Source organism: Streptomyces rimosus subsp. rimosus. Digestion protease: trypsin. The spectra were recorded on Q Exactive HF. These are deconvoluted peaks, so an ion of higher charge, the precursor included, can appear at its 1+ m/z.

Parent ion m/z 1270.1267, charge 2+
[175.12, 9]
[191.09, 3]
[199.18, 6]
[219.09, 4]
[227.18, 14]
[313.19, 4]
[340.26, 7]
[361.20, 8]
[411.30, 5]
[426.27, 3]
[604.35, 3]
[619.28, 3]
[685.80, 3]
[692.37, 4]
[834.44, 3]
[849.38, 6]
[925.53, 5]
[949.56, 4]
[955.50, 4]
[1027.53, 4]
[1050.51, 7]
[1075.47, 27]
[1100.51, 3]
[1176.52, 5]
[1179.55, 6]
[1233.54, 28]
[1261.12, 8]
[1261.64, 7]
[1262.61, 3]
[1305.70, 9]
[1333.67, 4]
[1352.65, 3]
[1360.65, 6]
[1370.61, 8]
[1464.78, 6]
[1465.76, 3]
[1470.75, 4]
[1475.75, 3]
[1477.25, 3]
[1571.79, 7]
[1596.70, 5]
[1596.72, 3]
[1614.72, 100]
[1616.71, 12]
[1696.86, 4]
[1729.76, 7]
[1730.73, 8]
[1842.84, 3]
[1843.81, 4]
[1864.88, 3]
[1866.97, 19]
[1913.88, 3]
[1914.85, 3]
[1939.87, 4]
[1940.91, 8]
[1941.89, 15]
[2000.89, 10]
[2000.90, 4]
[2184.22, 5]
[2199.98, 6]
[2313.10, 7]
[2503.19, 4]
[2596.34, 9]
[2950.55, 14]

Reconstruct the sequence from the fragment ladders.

The 2+ precursor ion, m/z 1270.1267, has neutral mass 2538.239 Da.

y ions: C-terminus first, starting mass water plus a proton (19.018):
y1 175.12: +156.10 = R
y2 361.20: +186.08 = W
y4 619.28: +258.08 = possibly E + E
y6 849.38: +230.10 = possibly E + T, or M + V (order not shown)
y8 1075.47: +226.09 = possibly E + P (order not shown)
y9 1176.52: +101.05 = T
y10 1233.54: +57.02 = G
y11 1370.61: +137.07 = H
y13 1614.72: +244.11 = possibly F + P, or L/I + M (order not shown)
y14 1729.76: +115.04 = D
y15 1842.84: +113.08 = L/I
y16 1913.88: +71.04 = A
y17 2000.90: +87.02 = S
y19 2199.98: +199.08 = possibly A + Q (order not shown)
Last y ion to MH+: 339.27 = a gap (residues unknown)

Reading from the N-terminal end, the b series starts at a proton (1.007):
b2 227.18: +226.17 = possibly L/I + L/I
b3 340.26: +113.08 = L/I
b4 411.30: +71.04 = A
b? 925.53: +514.23 = a gap (residues unknown)
b? 1464.78: +539.25 = a gap (residues unknown)

b 411.30 plus y 2000.90 differs from the neutral mass plus two protons by 128.05 = Q

Combined: [gap 226.17]LAQSALD[gap 244.11]HGT[gap 226.09][gap 230.10][gap 258.08]WR. These steps give only the mass of each gap. Leu and Ile weigh the same, so both are written L.

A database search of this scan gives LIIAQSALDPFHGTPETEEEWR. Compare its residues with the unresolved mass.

- LI: calculated 226.168, observed 226.17
- PF: calculated 244.121, observed 244.11
- PE: calculated 226.095, observed 226.09
- TE: calculated 230.090, observed 230.10
- EE: calculated 258.085, observed 258.08
Calculated mass 2538.239 Da; observed 2538.239 Da.

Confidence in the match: confident, 99%
Marked peaks:
- y1, 175.12
- a2, 199.18
- b2, 227.18
- int IAQ, 313.19
- b3, 340.26
- y2, 361.20
- b4, 411.30
- int IIAQ, 426.27
- y4, 619.28
- y11++, 685.80
- y6, 849.38
- b9, 925.53
- y8, 1075.47
- y19++, 1100.51
- y9, 1176.52
- y10, 1233.54
- prec-H2O++, 1261.12
- prec-NH3++, 1261.64
- y11, 1370.61
- b14, 1464.78
- y13-H2O, 1596.70
- y13, 1614.72
- y14, 1729.76
- y15, 1842.84
- y16, 1913.88
- y17, 2000.90
- y19, 2199.98
- y20, 2313.10